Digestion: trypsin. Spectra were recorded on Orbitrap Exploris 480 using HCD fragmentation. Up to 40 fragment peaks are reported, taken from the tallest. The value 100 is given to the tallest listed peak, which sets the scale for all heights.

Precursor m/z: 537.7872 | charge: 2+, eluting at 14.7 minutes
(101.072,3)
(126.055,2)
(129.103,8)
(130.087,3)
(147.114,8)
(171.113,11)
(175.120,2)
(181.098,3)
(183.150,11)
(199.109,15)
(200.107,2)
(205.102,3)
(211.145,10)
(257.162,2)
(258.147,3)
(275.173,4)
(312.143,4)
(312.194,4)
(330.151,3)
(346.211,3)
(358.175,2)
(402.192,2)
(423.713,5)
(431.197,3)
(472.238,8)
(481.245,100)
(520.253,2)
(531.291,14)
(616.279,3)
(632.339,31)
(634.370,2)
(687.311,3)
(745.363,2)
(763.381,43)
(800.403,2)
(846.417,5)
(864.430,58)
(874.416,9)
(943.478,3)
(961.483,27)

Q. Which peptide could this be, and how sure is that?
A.
- IPTMTANAQK (prob. 99%)

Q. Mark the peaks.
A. 101.07 imm(Q); 129.10 y1-H2O; 130.09 y1-NH3; 147.11 y1; 171.11 int. PT-CO; 181.10 int. PT-H2O; 183.15 a2; 199.11 int. PT; 211.15 b2; 257.16 y2-H2O; 258.15 y2-NH3; 275.17 y2; 312.19 b3; 330.15 int. PTM; 346.21 y3; 358.18 int. TANA; 423.71 y8-H2O²⁺; 431.20 int. PTMT; 472.24 y9-H2O²⁺; 481.25 y9²⁺; 531.29 y5; 616.28 int. PTMTAN; 632.34 y6; 745.36 y7-H2O; 763.38 y7; 800.40 b8; 846.42 y8-H2O; 864.43 y8; 943.48 y9-H2O; 961.48 y9

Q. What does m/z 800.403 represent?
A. The peak at m/z 800.403 comes from b8, that is, the first 8 residues (IPTMTANA), charge 1+.